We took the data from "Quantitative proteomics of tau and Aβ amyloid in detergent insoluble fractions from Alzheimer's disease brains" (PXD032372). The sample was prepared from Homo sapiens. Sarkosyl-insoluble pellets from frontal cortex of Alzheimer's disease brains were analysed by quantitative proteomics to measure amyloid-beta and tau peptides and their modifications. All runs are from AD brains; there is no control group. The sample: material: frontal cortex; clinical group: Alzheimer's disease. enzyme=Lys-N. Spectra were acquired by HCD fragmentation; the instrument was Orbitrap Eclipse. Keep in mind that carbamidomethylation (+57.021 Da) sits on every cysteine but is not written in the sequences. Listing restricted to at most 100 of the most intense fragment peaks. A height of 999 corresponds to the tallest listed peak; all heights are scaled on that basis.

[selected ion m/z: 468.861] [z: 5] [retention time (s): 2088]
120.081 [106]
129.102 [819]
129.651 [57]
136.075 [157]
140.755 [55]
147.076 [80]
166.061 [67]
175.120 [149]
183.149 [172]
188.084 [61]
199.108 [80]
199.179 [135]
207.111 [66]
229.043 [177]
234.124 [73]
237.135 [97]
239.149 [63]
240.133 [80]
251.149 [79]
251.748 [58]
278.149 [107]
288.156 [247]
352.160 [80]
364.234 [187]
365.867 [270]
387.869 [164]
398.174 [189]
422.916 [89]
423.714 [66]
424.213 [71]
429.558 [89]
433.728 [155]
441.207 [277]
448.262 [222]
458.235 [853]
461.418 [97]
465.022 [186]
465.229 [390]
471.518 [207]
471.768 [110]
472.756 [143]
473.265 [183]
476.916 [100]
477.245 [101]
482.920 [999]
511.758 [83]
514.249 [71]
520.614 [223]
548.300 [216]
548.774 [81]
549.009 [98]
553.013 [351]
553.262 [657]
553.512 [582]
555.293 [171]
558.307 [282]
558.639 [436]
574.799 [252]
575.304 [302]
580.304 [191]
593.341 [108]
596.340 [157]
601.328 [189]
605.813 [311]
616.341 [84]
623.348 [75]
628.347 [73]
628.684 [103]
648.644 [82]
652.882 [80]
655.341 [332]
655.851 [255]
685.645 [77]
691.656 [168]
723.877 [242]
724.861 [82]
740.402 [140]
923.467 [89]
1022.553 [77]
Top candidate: KQSNPLLIHVDTKAGHGAGKPTA [99%]
PTMs: none
Share of listed intensity explained: 43%
Bonds covered: 12 of 22
Species: Homo sapiens
Precursor neutral mass: 2339.269 Da
Order not fixed by the main ion series: K1-N4, T12-K13, A14-H16, G17-A18, G19-K20, P21-A23
Annotation:
* 288.156 = y3
* 473.265 = y5
* 237.135 = y5++
* 601.328 = y7
* 433.728 = y10++
* 548.300 = y12++
* 365.867 = y12+++
* 605.813 = y13++
* 655.341 = y14++
* 723.877 = y15++
* 482.920 = y15+++
* 520.614 = y16+++
* 558.307 = y17+++
* 628.347 = y19+++
* 458.235 = b4
* 555.293 = b5
* 278.149 = b5++
* 623.348 = b11++
* 239.149 = b2-H2O
* 240.133 = b2-NH3
* 120.081 = b2-H2O++
* 441.207 = b4-NH3
* 352.160 = int. HVD
* 364.234 = int. LIH
* 558.639 = y17+++ iso1
* 628.684 = y19+++ iso1